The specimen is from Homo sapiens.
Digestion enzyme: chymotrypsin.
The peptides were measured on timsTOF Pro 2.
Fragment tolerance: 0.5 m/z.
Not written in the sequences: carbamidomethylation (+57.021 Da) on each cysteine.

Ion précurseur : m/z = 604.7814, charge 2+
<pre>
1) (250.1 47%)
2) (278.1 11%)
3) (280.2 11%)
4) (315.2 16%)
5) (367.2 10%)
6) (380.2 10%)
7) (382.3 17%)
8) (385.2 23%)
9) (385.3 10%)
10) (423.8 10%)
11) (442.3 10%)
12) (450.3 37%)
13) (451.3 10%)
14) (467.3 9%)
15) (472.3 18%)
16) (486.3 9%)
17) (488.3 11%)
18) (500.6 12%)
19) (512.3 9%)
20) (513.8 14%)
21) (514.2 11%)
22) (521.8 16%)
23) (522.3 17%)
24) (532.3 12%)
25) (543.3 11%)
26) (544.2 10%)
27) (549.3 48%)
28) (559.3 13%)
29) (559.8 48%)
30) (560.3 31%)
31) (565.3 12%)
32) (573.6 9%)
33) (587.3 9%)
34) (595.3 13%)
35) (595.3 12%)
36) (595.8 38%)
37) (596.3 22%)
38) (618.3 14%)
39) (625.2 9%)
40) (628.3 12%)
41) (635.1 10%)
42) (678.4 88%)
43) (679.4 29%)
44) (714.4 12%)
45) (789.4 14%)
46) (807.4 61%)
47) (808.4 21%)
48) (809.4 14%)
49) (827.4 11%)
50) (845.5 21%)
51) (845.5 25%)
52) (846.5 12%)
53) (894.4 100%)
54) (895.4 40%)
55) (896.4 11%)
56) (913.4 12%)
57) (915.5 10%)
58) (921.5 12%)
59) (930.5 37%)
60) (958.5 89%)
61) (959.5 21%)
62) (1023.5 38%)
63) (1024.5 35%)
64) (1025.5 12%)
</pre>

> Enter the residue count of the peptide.
The peptide is 10 residues long.

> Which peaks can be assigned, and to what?
450.3 = y3+ +RQF, 549.3 = y4+ +V, 678.4 = y5+ +E, 807.4 = y6+ +E, 894.4 = y7+ +S, 1023.5 = y8+ +E, 512.3 = y8++, 315.2 = b3+ +ANE, 915.5 = b8+, 532.3 = y4-NH3+, 789.4 = y6-H2O+, 385.2 = b4-NH3+, 514.2 = b5-NH3+, 595.8 = p-H2O++, 451.3 = y3+ 13C, 679.4 = y5+ 13C, 808.4 = y6+ 13C, 895.4 = y7+ 13C

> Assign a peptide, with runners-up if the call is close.
1. ANESEEVRQF | 0.99

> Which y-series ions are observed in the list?
y3, y4, y5, y6, y7 and y8.

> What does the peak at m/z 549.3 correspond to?
m/z 549.3: y4+, the last 4 residues (VRQF), charge 1+.

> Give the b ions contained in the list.
b3 and b8.

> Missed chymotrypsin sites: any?
None.